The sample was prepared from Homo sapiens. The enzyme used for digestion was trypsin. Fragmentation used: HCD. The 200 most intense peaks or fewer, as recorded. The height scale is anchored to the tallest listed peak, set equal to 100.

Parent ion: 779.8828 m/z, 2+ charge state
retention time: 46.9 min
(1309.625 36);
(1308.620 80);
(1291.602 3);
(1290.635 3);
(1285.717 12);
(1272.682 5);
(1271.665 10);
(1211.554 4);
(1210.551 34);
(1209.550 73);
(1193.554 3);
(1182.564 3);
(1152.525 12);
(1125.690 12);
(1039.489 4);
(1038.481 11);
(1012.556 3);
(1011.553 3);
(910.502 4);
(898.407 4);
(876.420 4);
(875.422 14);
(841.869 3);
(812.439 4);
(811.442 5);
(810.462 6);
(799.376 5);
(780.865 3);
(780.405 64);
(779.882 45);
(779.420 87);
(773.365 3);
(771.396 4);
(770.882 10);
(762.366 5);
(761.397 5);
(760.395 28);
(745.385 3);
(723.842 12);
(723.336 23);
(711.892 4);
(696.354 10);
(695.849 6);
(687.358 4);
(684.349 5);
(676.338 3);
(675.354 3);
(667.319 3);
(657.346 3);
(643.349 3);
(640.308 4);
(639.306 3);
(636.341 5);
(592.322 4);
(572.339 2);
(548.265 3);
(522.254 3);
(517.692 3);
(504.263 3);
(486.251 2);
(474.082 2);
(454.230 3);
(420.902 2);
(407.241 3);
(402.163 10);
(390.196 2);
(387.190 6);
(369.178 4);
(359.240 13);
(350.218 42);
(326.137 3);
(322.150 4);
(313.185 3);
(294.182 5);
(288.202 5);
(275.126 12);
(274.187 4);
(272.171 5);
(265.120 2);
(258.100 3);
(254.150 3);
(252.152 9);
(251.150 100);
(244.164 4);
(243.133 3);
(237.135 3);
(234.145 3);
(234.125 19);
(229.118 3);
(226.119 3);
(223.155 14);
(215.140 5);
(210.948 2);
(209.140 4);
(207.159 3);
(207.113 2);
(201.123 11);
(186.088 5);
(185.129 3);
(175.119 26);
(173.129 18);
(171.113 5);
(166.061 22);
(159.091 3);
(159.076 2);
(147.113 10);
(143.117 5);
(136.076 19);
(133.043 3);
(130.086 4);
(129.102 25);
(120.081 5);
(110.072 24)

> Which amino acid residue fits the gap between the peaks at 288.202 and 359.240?
Taking the difference yields 71.038, in agreement with alanine (A), residue mass 71.037.

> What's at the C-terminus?
R, arginine.

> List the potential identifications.
LHVGNYN[+0.9840]GTAGDALR, 99%

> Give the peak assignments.
y_1 = 175.119; y_2 = 288.202; y_3 = 359.240; y_8 = 760.395; y_9 = 875.422; y_10 = 1038.481; y_11 = 1152.525; y_12 = 1209.550; y_13 = 1308.620; y_14 2+ = 723.336; b_2 = 251.150; b_3 = 350.218; b_4 = 407.241; b_6 = 684.349; b_7 = 799.376; y_13-NH3 = 1291.602; b_5-NH3 = 504.263; b_6-NH3 = 667.319; a_2 = 223.155; parent-H2O 2+ = 770.882; parent 2+ = 779.882; int GT = 159.076; int AL = 185.129; int HV-CO = 209.140; int HV = 237.135; immonium H = 110.072; immonium Y = 136.076; b_2 isotope = 252.152; y_14 2+ isotope = 723.842; y_8 isotope = 761.397; y_9 isotope = 876.420; y_10 isotope = 1039.489; y_12 isotope = 1210.551; y_12 2nd isotope = 1211.554; y_13 isotope = 1309.625

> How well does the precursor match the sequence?
The theoretical value, m/z 779.8841, yields a relative error of -1.6 ppm.